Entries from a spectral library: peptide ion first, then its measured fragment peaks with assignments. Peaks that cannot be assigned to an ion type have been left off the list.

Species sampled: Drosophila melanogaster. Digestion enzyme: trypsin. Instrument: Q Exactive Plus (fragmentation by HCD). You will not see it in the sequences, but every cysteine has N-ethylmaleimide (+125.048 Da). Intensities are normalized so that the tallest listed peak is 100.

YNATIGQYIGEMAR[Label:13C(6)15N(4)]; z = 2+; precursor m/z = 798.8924
-----
1034.498: 100 "y9"
136.076: 46 "imm(Y)"
278.114: 43 "b2"
1147.582: 31 "y10"
432.188: 26 "b4-H2O"
849.417: 24 "y7"
573.270: 24 "y5"
1248.630: 21 "y11"
349.151: 21 "b3"
686.355: 17 "y6"
1319.667: 16 "y12"
185.128: 14 "y1"
977.476: 12 "y8"
450.199: 11 "b4"
545.273: 11 "b5-H2O"
215.139: 8 "int. TI"
387.206: 8 "y3"
187.144: 8 "int. TI-CO"
-----
Confidence: firm, 99%

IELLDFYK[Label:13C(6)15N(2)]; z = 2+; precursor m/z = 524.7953
-----
86.097: 100 "imm(L/I)"
215.139: 35 "a2"
243.134: 29 "b2"
806.454: 26 "y6"
136.076: 23 "imm(Y)"
935.497: 12 "y7"
120.081: 10 "imm(F)"
102.055: 9 "imm(E)"
693.370: 8 "y5"
84.045: 7 "imm(E-H2O)"
580.286: 7 "y4"
199.181: 6 "int. LL-CO"
465.259: 5 "y3"
318.191: 5 "y2"
155.127: 4 "y1"
227.176: 4 "int. LL"
137.117: 4 "y1-H2O"
342.203: 3 "int. LLD"
356.218: 2 "b3"
917.487: 2 "y7-H2O"
-----
Confidence: firm, 99%

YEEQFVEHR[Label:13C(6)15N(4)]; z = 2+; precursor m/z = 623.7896
-----
265.119: 100 "a2"
293.113: 95 "b2"
136.076: 94 "imm(Y)"
954.468: 79 "y7"
697.366: 65 "y5"
322.187: 48 "y2"
451.229: 46 "y3"
550.298: 46 "y4"
825.425: 44 "y6"
185.128: 33 "y1"
468.733: 32 "y7-H2O²⁺"
477.738: 23 "y7²⁺"
422.156: 20 "b3"
542.260: 20 "y8²⁺"
533.253: 15 "y8-H2O²⁺"
258.109: 13 "int. EQ"
240.098: 13 "int. EQ-H2O"
615.276: 12 "p-NH3²⁺"
1083.510: 12 "y8"
102.055: 11 "imm(E)"
550.217: 9 "b4"
936.454: 8 "y7-H2O"
404.702: 8 "y6-NH3²⁺"
101.072: 8 "imm(Q)"
808.399: 8 "y6-NH3"
-----
Confidence: firm, 99%

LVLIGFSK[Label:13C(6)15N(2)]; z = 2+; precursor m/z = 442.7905
-----
86.097: 100 "imm(L/I)"
185.165: 65 "a2"
672.418: 42 "y6"
213.160: 29 "b2"
199.181: 27 "int. LI-CO"
72.082: 16 "imm(V)"
446.250: 16 "y4"
559.333: 12 "y5"
227.176: 10 "int. LI"
242.159: 7 "y2"
120.081: 5 "imm(F)"
771.486: 4 "y7"
326.244: 4 "b3"
389.228: 3 "y3"
284.197: 2 "int. LIG"
137.117: 2 "y1-H2O"
-----
Confidence: firm, 99%